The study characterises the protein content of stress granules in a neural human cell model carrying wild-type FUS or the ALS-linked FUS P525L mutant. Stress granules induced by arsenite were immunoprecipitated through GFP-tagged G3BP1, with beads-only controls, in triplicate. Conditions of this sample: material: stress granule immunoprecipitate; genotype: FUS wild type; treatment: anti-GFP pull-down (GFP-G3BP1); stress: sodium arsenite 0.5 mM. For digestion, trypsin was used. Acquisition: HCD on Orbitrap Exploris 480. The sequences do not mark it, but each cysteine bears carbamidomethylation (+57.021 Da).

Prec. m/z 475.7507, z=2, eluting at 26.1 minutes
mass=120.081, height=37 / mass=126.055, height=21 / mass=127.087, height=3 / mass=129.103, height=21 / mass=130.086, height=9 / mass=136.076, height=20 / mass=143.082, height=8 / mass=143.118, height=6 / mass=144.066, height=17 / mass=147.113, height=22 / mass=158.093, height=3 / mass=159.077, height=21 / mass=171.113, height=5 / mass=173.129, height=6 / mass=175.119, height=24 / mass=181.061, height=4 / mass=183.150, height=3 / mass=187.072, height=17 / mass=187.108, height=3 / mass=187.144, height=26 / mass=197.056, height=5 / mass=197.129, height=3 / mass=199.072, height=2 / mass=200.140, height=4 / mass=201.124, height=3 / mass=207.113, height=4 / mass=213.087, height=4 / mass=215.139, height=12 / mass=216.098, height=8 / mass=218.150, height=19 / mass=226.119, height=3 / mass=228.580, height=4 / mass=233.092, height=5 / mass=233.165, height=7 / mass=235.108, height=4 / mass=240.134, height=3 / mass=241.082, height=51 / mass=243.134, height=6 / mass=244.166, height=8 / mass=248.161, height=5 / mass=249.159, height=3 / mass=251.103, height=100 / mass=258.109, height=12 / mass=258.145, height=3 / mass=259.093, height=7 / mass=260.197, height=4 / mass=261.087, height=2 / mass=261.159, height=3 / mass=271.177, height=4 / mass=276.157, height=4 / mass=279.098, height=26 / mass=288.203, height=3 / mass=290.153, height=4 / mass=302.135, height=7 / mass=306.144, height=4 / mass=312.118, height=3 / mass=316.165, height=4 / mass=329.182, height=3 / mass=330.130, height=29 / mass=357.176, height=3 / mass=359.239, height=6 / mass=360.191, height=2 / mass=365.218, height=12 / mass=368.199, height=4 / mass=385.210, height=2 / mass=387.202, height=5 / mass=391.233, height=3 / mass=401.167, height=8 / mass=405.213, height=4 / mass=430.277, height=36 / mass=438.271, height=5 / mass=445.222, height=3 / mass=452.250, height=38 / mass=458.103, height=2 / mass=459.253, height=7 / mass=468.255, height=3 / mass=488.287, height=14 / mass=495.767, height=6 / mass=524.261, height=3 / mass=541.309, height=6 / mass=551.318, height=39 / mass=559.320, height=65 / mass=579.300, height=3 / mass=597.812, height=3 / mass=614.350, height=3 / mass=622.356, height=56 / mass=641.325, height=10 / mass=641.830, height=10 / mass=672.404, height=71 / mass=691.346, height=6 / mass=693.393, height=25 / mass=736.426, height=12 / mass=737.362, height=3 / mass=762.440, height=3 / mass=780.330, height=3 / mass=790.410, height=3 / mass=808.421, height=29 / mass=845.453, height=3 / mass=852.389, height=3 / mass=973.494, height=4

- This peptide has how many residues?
  Residues: 8.

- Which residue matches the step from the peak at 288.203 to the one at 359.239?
  With a residue mass of 71.037, alanine (A) matches the gap of 71.036.

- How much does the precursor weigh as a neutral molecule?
  From (m/z − 1.00728) × 2 we get 949.487 Da.

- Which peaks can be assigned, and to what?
  136.076 -> Imm-Y, 158.093 -> y1-NH3+, 175.119 -> y1+, 251.103 -> a2+, 261.087 -> b2-H2O+, 271.177 -> y2-NH3+, 279.098 -> b2+, 288.203 -> y2+, 359.239 -> y3+, 385.210 -> internal-LEAA, 430.277 -> y4+, 541.309 -> y5-H2O+, 559.320 -> y5+, 672.404 -> y6+

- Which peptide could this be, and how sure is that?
  DYLEAAIR
P(correct): 99%